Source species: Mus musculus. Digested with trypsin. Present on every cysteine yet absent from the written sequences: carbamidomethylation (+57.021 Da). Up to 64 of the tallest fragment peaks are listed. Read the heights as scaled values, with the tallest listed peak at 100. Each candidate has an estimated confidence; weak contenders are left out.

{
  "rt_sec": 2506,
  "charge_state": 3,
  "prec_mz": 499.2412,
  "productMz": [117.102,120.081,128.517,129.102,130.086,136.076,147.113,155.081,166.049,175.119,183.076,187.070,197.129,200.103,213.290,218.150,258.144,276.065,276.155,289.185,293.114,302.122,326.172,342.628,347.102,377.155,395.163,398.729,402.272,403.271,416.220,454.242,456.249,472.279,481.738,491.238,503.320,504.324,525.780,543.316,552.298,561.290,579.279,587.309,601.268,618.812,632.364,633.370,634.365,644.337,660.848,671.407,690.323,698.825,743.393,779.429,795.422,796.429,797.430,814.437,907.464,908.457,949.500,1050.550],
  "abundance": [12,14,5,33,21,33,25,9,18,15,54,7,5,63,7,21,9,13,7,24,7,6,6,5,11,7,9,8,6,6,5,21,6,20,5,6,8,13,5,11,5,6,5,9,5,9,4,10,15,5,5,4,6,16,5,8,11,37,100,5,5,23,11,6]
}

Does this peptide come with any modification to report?
No modifications to list.

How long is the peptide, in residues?
Its length is 13 residues.

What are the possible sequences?
VCDATYDKAPVEK
Reliability: 99%

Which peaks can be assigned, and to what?
129.102: y1-H2O
130.086: y1-NH3
136.076: immonium Y
147.113: y1
258.144: y2-H2O
276.155: y2
326.172: int. PVE
347.102: int. CDA
472.279: y4
525.780: y9++
543.316: y5
552.298: y10-H2O++
561.290: y10++
618.812: y11++
671.407: y6
690.323: y12-NH3++
698.825: y12++
949.500: y8
1050.550: y9
Likely interfering peptide: AQYETIAAK (2+), giving b2 200.103, y2 218.150, y3 289.185, y4 402.272, y5 503.320, y6 632.364, y7 795.422